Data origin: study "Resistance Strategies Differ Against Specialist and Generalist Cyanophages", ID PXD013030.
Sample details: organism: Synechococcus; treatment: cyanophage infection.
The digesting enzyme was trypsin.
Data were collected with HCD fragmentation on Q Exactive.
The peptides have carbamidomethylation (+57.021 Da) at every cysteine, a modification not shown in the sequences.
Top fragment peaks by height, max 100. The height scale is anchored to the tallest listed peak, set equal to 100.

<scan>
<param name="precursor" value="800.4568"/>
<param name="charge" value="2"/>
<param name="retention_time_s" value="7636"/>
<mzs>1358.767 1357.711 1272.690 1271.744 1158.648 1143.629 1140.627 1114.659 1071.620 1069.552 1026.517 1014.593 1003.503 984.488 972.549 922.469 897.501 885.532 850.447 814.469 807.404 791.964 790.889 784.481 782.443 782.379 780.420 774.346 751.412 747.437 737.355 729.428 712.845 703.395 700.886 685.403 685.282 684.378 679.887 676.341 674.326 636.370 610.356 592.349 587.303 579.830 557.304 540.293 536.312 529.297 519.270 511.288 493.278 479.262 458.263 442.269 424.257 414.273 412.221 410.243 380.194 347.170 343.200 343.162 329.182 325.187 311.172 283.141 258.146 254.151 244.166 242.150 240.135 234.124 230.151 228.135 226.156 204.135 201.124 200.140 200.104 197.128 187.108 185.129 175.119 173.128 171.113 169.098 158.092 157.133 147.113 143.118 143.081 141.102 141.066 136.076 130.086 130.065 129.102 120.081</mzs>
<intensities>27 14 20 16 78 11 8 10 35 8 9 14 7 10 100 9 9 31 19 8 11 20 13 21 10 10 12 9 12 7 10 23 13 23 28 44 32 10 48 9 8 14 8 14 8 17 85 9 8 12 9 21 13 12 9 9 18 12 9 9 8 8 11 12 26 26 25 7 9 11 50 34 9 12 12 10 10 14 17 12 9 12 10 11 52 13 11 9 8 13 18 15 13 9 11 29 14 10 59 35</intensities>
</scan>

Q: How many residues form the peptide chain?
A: The peptide is 16 residues long.

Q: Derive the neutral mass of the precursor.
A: 1598.899 Da [(m/z − 1.00728) × 2].

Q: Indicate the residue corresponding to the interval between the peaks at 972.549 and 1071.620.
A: A residue mass of 99.068, that of valine (V), matches the observed gap of 99.071.

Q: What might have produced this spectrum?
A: AAVSLSVSTVKPLGDR
Confidence: secure
Other candidates: nothing close

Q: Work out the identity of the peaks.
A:
* 972.549 = y9
* 557.304 = y5
* 1158.648 = y11
* 175.119 = y1
* 679.887 = y13^2
* 685.403 = y6
* 1071.620 = y10
* 242.150 = b3
* 1358.767 = y13
* 329.182 = b4
* 311.172 = b4-H2O
* 729.428 = y14^2
* 511.288 = b6-H2O
* 424.257 = b5-H2O
* 201.124 = internal SL
* 579.830 = y11^2
* 1271.744 = y12
* 143.118 = internal AV-CO
* 636.370 = y12^2
* 173.128 = internal SL-CO
* 143.081 = b2
* 529.297 = b6
* 414.273 = a5
* 171.113 = internal AV
* 226.156 = internal KP
* 187.108 = internal VS
* 897.501 = b10-H2O
* 258.146 = internal AVS
* 442.269 = b5
* 169.098 = internal VS-H2O
* 240.135 = internal AVS-H2O
* 347.170 = y3
* 536.312 = y10^2
* 610.356 = b7-H2O
* 1140.627 = y11-H2O
* 158.092 = y1-NH3

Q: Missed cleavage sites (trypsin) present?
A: No.